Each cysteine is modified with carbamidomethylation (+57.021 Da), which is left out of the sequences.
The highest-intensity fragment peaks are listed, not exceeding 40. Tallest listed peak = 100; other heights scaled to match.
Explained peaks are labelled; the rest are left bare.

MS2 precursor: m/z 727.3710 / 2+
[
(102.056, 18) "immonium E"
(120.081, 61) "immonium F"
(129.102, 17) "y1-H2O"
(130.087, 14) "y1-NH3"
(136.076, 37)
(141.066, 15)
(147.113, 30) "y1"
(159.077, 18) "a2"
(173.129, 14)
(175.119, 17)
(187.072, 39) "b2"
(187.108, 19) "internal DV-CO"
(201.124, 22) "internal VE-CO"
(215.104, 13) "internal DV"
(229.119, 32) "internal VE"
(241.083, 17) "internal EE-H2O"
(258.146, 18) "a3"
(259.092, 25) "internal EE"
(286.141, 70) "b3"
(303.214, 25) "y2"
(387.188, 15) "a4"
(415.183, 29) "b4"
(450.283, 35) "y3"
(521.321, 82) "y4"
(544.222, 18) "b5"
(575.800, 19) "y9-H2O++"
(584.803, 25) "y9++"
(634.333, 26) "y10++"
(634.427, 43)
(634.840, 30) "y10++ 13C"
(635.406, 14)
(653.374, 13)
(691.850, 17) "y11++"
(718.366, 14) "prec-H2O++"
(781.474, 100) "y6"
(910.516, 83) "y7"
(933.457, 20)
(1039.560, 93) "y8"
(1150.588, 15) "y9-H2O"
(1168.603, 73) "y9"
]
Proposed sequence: ADVEEEFLAFRK, probability 0.99
Modified residues: none; Monoisotopic mass: 1452.7249 Da; Share of listed intensity explained: 87%; Bond coverage: 10 of 11; Protein: Proliferation marker protein Ki-67 (MKI67, P46013); Location: 1884-1895; Organism: Homo sapiens; Neutral mass: 1452.727 Da; Residues the ladder does not order: F7-L8

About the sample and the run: The sample was sourced from Homo sapiens. The proteins had been digested by trypsin. Fragmentation was done with HCD.